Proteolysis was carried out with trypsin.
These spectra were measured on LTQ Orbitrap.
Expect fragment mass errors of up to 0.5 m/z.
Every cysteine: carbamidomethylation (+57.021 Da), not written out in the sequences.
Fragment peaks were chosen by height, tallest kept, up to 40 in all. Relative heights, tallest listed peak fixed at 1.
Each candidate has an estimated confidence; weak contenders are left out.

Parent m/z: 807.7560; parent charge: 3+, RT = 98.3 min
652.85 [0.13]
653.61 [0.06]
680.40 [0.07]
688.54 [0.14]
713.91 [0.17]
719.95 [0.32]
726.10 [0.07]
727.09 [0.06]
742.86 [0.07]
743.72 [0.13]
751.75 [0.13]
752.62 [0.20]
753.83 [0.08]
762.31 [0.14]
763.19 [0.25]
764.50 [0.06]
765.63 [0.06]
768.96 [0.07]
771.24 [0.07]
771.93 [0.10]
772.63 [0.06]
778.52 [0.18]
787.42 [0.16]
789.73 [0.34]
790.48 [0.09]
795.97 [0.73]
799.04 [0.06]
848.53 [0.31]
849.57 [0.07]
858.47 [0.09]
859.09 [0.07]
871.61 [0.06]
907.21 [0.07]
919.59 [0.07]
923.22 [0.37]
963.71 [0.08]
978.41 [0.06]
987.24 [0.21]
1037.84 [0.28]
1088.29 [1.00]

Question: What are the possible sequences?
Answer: VFTTQELVQAFTHAPAALEADR[+6.0201]
Certainty: 0.99

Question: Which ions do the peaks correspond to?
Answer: y12^2+ 652.85; y6 680.40; y13^2+ 688.54; y14^2+ 752.62; b14-H2O^2+ 778.52; b14^2+ 787.42; y8 848.53; y8 isotope 849.57; y16^2+ 858.47; b16^2+ 871.61; b17^2+ 907.21; y9 919.59; y17^2+ 923.22; b18^2+ 963.71; y18^2+ 987.24; y19^2+ 1037.84; y20^2+ 1088.29

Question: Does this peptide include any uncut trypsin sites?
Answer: Missed sites: 0.